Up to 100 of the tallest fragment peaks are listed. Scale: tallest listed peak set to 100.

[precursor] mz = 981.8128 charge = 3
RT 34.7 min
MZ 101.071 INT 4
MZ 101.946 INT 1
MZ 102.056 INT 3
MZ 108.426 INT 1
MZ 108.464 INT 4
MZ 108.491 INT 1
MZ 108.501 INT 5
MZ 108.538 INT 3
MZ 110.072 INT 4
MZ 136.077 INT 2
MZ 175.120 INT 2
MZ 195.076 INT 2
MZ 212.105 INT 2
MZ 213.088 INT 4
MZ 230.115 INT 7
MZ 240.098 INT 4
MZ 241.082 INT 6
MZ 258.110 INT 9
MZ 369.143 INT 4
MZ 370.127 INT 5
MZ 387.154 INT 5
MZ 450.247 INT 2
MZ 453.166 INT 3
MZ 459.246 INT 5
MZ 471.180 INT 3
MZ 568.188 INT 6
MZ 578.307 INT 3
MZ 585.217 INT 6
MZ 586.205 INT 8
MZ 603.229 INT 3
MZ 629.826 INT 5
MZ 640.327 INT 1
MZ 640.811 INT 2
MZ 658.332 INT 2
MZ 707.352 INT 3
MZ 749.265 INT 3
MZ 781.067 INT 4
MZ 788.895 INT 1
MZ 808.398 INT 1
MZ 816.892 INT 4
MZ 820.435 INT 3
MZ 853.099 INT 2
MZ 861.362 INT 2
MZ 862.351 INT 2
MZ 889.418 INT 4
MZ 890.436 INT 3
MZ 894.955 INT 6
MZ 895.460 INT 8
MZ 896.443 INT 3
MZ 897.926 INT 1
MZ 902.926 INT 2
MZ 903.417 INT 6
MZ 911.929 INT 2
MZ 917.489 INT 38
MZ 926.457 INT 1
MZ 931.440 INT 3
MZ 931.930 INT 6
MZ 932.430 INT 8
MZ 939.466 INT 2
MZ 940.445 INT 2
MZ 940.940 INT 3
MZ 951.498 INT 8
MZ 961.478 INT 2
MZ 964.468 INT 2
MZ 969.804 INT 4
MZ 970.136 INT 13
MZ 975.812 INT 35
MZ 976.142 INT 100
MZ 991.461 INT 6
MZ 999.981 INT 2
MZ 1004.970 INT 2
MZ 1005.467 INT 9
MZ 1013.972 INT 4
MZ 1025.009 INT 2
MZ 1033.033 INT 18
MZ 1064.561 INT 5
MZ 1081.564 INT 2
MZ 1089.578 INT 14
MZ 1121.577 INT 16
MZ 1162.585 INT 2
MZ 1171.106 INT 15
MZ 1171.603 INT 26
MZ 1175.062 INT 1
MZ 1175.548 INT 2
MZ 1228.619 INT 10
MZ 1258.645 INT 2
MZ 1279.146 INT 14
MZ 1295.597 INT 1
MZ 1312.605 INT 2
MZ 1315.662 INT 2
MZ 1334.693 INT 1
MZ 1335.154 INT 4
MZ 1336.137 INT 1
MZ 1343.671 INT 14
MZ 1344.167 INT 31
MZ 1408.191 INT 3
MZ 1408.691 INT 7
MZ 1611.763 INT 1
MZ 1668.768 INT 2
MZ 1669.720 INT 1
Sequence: QEETDYLYLRGPYGHGFPLEQFAGR (0.99)
PTMs: none | Elemental formula: C135H191N35O40 | Precursor error: +6.0 ppm | Bonds covered: 19 of 24 | Measured neutral mass: 2942.417 Da
Interpreted peaks: a_1 101.071 | imm. E 102.056 | imm. H 110.072 | imm. Y 136.077 | y_1 175.120 | a_2 230.115 | b_2-H2O 240.098 | b_2-NH3 241.082 | b_2 258.110 | b_3-H2O 369.143 | b_3-NH3 370.127 | b_3 387.154 | y_4 450.247 | y_8++ 459.246 | b_4-NH3 471.180 | y_5 578.307 | b_5-H2O 585.217 | b_5-NH3 586.205 | b_5 603.229 | y_11++ 629.826 | y_12++ 658.332 | y_6 707.352 | b_6-NH3 749.265 | y_15-NH3++ 808.398 | y_7 820.435 | y_22+++ 853.099 | b_7-H2O 861.362 | b_7-NH3 862.351 | y_16++ 894.955 | y_16++ isotope 895.460 | b_15-H2O++ 902.926 | b_15-NH3++ 903.417 | b_15++ 911.929 | y_8 917.489 | b_16-H2O++ 931.440 | b_16-NH3++ 931.930 | b_16-NH3++ isotope 932.430 | b_16++ 940.445 | b_16++ isotope 940.940 | y_17++ 951.498 | p-H2O+++ 975.812 | p-NH3+++ 976.142 | b_17-H2O++ 1004.970 | b_17-NH3++ 1005.467 | b_17++ 1013.972 | y_18++ 1033.033 | y_9 1064.561 | y_19++ 1089.578 | y_10 1121.577 | y_20-NH3++ 1162.585 | y_20++ 1171.106 | y_20++ isotope 1171.603 | b_20-NH3++ 1175.062 | y_21++ 1228.619 | y_11 1258.645 | y_22++ 1279.146 | b_22-NH3++ 1312.605 | y_12 1315.662 | y_23-NH3++ 1335.154 | y_23++ 1343.671 | y_23++ isotope 1344.167 | y_24++ 1408.191 | y_24++ isotope 1408.691 | b_14-NH3 1668.768

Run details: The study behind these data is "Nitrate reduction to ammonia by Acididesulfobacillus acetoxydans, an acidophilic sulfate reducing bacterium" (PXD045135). Sample from Acididesulfobacillus acetoxydans. Conditions of this sample: strain: DSM 29876; material: cells; medium: anoxic basal medium with glycerol and yeast extract; time: mid-exponential phase; treatment: nitrate as electron acceptor (20 mM nitrate). Protease used: trypsin. Fragmentation: HCD; instrument: Orbitrap Exploris 480.